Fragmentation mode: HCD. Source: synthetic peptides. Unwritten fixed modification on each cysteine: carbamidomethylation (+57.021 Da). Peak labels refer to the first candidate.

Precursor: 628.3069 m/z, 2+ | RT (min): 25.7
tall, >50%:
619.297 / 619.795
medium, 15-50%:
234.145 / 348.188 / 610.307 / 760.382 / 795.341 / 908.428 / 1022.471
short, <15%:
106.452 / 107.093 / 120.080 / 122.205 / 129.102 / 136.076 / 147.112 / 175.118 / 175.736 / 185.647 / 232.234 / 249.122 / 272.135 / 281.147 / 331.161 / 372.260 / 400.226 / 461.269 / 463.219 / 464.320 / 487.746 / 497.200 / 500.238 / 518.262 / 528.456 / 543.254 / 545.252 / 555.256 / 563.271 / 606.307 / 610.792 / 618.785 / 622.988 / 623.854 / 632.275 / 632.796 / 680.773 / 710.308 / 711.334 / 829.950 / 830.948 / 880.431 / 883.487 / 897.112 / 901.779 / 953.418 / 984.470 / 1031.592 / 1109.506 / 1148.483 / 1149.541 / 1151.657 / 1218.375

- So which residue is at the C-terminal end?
  Lysine (K).

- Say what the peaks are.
  147.112  y1 +K
234.145  y2 +S
348.188  y3 +N
461.269  y4 +I
984.470  y8
272.135  b2 +RD
545.252  b4 +SW
632.275  b5 +S
795.341  b6 +Y
908.428  b7 +I
1022.471  b8 +N
1109.506  b9 +S
555.256  b9 2+
129.102  y1-H2O
331.161  y3-NH3
880.431  y7-NH3
619.297  p-H2O 2+
619.795  p-NH3 2+
136.076  Imm-Y

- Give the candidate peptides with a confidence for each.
  1. RDSWSYINSK [confident, 99%]

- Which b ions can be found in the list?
  b2, b4, b5, b6, b7, b8 and b9.

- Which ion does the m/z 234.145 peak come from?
  The ion observed at m/z 234.145 is y2. It represents the last 2 residues (SK), charge 1+.